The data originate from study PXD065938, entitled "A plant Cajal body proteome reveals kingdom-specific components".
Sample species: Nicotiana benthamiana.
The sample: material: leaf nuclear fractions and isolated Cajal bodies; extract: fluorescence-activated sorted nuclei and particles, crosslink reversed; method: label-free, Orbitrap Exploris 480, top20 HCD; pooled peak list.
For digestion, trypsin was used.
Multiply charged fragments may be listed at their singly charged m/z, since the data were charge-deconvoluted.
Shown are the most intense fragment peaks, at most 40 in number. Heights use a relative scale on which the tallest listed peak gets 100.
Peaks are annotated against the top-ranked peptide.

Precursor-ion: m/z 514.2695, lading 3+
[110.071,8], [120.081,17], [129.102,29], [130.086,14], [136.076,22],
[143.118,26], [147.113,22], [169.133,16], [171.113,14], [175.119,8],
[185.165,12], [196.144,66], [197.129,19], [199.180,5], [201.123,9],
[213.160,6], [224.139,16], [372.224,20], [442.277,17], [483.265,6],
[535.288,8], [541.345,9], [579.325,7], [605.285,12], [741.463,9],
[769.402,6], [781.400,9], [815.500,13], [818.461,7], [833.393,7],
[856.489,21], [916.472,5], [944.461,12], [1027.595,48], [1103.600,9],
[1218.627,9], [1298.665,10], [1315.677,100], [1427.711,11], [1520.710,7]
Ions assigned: y1-18 (129.102), a2 (143.118), immonium Y (136.076), y1 (147.113), y1-17 (130.086), b2 (171.113), y12 (1427.711), y7 (818.461)
Assignment: IGLEYM(ox)DVESLKK (0.90)
PTMs: oxidation on M6; Monoisotopic mass: 1539.7854 Da; Matched intensity: 22%; Backbone bonds with an ion: 4 of 12; Precursor neutral mass: 1539.787 Da